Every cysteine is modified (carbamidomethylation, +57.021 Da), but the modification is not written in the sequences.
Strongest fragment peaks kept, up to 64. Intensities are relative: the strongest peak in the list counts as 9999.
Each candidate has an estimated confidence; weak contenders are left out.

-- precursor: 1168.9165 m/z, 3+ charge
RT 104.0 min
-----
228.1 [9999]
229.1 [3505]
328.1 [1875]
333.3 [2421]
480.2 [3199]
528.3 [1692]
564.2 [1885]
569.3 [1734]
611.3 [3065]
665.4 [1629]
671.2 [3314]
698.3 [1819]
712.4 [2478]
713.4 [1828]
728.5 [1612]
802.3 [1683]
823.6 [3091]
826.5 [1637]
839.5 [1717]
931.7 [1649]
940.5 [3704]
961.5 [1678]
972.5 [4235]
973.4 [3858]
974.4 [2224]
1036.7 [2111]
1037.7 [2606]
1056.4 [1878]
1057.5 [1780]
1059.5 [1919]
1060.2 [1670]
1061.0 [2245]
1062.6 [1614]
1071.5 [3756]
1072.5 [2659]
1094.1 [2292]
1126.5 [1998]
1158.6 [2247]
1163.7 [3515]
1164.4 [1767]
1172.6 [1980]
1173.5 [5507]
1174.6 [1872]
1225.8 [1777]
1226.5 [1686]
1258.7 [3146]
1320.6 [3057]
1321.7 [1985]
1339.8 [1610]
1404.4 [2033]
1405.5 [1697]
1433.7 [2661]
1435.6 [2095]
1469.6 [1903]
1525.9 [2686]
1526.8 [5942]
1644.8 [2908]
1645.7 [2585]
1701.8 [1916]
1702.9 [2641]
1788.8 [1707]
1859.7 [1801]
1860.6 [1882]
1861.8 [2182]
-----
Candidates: not identified
Precursor neutral mass: 3503.728 Da

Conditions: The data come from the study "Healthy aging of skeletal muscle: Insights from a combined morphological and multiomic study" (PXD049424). Species: Homo sapiens. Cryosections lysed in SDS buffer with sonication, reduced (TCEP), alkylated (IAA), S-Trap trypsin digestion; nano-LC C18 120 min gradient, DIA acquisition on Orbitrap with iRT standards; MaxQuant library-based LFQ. Conditions of this sample: material: skeletal muscle biopsy; clinical group: healthy (no neuromuscular disorder); extract: whole tissue protein lysate, tryptic digest. The peptides result from digestion with trypsin. Note that the data were acquired on Orbitrap Fusion Lumos with HCD fragmentation. Fragment masses are of low resolution, good to about 0.5 m/z.